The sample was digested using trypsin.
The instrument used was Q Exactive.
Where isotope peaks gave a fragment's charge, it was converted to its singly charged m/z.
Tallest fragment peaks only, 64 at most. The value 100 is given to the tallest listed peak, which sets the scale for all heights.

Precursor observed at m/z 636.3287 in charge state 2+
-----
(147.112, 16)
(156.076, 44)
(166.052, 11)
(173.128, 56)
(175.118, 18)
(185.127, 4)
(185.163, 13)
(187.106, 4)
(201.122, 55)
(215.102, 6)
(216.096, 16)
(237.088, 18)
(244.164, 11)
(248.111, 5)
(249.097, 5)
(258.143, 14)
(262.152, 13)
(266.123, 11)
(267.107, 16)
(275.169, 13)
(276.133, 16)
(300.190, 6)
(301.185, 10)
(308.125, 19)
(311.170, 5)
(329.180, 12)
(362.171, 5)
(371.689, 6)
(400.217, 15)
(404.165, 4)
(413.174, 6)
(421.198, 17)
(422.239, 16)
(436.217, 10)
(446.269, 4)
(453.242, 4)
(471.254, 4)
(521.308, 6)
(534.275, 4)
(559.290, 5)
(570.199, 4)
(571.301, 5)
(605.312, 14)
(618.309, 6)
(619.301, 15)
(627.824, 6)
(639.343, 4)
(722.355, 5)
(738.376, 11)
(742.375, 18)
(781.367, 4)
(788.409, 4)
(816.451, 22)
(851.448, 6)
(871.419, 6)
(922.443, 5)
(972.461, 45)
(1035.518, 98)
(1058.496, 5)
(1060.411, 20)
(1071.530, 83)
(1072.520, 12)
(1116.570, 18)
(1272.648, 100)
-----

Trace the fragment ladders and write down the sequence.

With m/z 636.3287 and charge 2+, the precursor has a neutral mass of 1270.643 Da.

From a start of water plus a proton (19.018), the y ions read from the C-terminal end:
y1 156.076: +137.058 = H
y3 421.198: +265.122 = a gap consistent with H + Q
y4 534.275: +113.077 = L/I
y5 605.312: +71.037 = A
y6 742.375: +137.063 = H
y7 871.419: +129.044 = E
y8 972.461: +101.042 = T
y9 1071.530: +99.069 = V
Going from the last y ion to the whole peptide (MH+): 200.12 = a gap consistent with L/I + S, or T + V

Take a proton (1.007) as the start and read the b series from the N-terminus:
b2 201.122: +200.115 = a gap consistent with L/I + S, or T + V
b3 300.190: +99.068 = V
b? 738.376: +438.186 = residues left unassigned
b? 851.448: +113.072 = L/I
b? 1116.570: +265.122 = a gap consistent with H + Q
From the final b ion to the full peptide (MH+, water subtracted): 137.07 = H

Reading, N- to C-terminus: <gap 200.115>VTEHAL<gap 265.122>H (unresolved stretches are given as masses). L stands for leucine or isoleucine, which have the same mass.

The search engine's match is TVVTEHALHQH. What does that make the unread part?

- TV: calculated 200.116, observed 200.115
- HQ: calculated 265.117, observed 265.122
The peptide's calculated mass is 1270.642 Da.

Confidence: confident, 99%
Explained peaks: y1 at 156.08, a2 at 173.13, int. AL at 185.13, b2 at 201.12, y2-H2O at 266.12, y2-NH3 at 267.11, b3 at 300.19, y6++ at 371.69, y3-NH3 at 404.17, y3 at 421.20, y7++ at 436.22, y4 at 534.28, y5 at 605.31, b7 at 738.38, y6 at 742.38, b8 at 851.45, y7 at 871.42, y8 at 972.46, y9 at 1071.53, b10 at 1116.57